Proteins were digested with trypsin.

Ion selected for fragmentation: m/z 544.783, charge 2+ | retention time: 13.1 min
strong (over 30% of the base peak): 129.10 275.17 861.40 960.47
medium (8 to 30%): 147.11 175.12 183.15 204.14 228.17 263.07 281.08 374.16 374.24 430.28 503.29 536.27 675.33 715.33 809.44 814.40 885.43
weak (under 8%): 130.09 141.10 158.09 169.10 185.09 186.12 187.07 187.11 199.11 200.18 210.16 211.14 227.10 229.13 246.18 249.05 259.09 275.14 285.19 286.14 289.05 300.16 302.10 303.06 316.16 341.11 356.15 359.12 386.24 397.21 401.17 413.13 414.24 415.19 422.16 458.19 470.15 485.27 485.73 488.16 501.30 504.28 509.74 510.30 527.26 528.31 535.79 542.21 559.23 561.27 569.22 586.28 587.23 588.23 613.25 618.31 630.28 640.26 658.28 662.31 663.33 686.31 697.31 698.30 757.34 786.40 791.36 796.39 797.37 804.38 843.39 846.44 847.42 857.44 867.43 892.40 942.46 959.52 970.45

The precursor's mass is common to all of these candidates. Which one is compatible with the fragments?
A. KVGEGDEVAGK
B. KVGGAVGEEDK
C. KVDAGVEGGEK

Result: A, KVGEGDEVAGK. b and y ion matches: 18 for A, 7 for B and 8 for C.

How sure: confident
Annotation: 129.10 is y1-H2O, 130.09 is y1-NH3, 147.11 is y1, 186.12 is y2-H2O, 187.07 is internal GE, 187.11 is y2-NH3, 200.18 is a2, 204.14 is y2, 210.16 is b2-H2O, 211.14 is b2-NH3, 228.17 is b2, 275.17 is y3, 285.19 is b3, 286.14 is internal VGE, 302.10 is internal EGD, 359.12 is internal GEGD, 374.24 is y4, 386.24 is a4, 397.21 is b4-NH3, 401.17 is internal GDEV, 414.24 is b4, 485.27 is y5-H2O, 503.29 is y5, 536.27 is precursor-NH3++, 586.28 is b6, 618.31 is y6, 675.33 is y7, 697.31 is b7-H2O, 698.30 is b7-NH3, 715.33 is b7, 796.39 is b8-H2O, 797.37 is b8-NH3, 804.38 is y8, 814.40 is b8, 843.39 is y9-H2O, 857.44 is a9, 861.40 is y9, 867.43 is b9-H2O, 885.43 is b9, 942.46 is b10, 960.47 is y10